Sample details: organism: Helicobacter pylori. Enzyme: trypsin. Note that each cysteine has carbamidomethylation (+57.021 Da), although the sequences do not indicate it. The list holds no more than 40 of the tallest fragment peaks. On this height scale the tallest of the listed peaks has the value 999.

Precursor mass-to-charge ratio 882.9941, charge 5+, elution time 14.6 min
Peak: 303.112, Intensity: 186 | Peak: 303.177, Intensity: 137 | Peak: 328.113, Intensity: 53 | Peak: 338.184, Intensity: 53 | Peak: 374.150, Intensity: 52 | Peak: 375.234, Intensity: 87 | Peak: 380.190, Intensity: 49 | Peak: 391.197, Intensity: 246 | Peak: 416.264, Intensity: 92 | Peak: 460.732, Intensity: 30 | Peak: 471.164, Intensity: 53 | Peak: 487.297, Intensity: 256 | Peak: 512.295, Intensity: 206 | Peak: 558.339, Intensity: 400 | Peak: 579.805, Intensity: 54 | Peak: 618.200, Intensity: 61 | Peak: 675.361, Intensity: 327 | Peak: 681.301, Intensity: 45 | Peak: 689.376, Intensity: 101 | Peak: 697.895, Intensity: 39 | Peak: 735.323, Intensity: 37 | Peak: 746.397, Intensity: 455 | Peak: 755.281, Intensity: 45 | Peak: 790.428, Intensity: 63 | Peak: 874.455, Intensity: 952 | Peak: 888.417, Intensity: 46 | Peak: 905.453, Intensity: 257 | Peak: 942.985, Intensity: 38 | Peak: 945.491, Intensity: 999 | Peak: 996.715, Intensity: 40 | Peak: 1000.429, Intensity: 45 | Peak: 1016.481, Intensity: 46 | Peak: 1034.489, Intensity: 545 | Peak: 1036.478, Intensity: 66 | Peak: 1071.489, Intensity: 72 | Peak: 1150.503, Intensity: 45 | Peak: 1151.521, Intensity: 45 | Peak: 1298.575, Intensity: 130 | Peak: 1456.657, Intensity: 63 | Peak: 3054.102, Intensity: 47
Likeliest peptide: MGNANM[+15.9949]IDSMIHDGLWDAFNDYHMGITADNVAQAYHISR
P(correct): 40%
Other candidates: MGNANMIDSMIHDGLWDAFNDYHM[+15.9949]GITADNVAQAYHISR, 10%; MGNANMIDSM[+15.9949]IHDGLWDAFNDYHMGITADNVAQAYHISR, 10%; something unlisted, 40%
The fragments leave the site open.
Measured neutral mass: 4409.934 Da
Explained peaks for the first candidate:
ion	m/z
y3+ +ISR	375.234
y4+ +H	512.295
y5+ +Y	675.361
y5++	338.184
y6+ +A	746.397
y7+ +Q	874.455
y8+ +A	945.491
y10++ +NV	579.805
b3+ +MGN	303.112
b4+ +A	374.150
b5-NH3+	471.164
b6-NH3+	618.200